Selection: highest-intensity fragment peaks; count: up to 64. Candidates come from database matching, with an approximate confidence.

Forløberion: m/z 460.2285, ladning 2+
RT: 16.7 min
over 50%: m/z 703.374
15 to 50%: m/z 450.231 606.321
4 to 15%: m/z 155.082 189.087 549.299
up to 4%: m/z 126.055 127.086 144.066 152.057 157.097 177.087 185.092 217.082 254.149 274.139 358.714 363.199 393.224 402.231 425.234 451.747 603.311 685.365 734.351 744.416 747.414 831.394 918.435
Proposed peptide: DTPGVSSTR
ID confidence: 0.99
Calculated monoisotopic mass: 918.4407 Da; Error: +1.9 ppm; Bond coverage: 5 of 8; Protein: Mucin-17 (MUC17, Q685J3); Residues: 101-109; Taxon: Homo sapiens; Residues the ladder does not order: D1-T2, S7-R9
Matched peaks: int PG-CO at 127.086 | int PG at 155.082 | int GV at 157.097 | a2 at 189.087 | b2 at 217.082 | int PGV at 254.149 | int VSS at 274.139 | y3 at 363.199 | y4 at 450.231 | y5 at 549.299 | y6 at 606.321 | y7-H2O at 685.365 | y7 at 703.374

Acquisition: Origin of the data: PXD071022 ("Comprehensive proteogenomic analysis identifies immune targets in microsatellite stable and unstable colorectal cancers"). The sample originates from Homo sapiens. Frozen tumour tissue was homogenised and lysed in CHAPS. MHC I complexes were immunoprecipitated with W6/32, eluted with acid and peptides desalted on C18 stage tips. Runs used a nanoLC Aurora 25 cm C18 column with a 106 min gradient on an Orbitrap Ascend in DDA mode. Experimental condition: material: primary tumor tissue (colon); clinical group: colorectal adenocarcinoma; extract: HLA class I peptides (W6/32 immunoprecipitation). Protease: none. Note that the instrument was Orbitrap Ascend.